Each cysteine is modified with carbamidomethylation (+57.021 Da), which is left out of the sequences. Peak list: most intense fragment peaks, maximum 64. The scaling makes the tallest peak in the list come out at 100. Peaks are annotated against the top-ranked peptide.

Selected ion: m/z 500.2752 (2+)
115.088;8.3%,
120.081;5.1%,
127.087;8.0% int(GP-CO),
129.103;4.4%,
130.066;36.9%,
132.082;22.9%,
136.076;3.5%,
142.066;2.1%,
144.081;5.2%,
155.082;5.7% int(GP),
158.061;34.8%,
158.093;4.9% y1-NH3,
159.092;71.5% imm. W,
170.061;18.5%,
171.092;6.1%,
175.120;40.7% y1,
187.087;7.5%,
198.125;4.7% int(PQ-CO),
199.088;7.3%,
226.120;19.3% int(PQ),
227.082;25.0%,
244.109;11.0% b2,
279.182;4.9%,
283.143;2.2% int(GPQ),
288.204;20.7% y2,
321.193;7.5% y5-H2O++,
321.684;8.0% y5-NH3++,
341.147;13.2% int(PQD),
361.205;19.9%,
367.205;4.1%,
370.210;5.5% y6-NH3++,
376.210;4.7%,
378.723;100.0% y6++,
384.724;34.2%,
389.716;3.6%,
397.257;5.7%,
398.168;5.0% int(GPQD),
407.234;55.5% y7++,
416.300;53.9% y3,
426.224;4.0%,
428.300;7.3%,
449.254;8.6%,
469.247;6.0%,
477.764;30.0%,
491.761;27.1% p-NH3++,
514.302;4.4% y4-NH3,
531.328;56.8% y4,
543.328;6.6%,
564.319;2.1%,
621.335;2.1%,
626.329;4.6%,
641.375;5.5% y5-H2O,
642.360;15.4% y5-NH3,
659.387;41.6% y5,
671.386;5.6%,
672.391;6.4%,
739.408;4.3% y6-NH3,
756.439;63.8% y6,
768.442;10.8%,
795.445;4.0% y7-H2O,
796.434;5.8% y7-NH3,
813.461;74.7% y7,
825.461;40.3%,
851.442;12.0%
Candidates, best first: {"WGPQDKLR": "99%"}
Mods: none | Calculated mass: 998.5298 Da | Mass error: +6.1 ppm | Share of listed intensity explained: 64% | Cleavages seen: 7 of 7 | Neutral mass: 998.536 Da

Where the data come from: The sample under study is from Homo sapiens. Spectra were acquired by HCD fragmentation.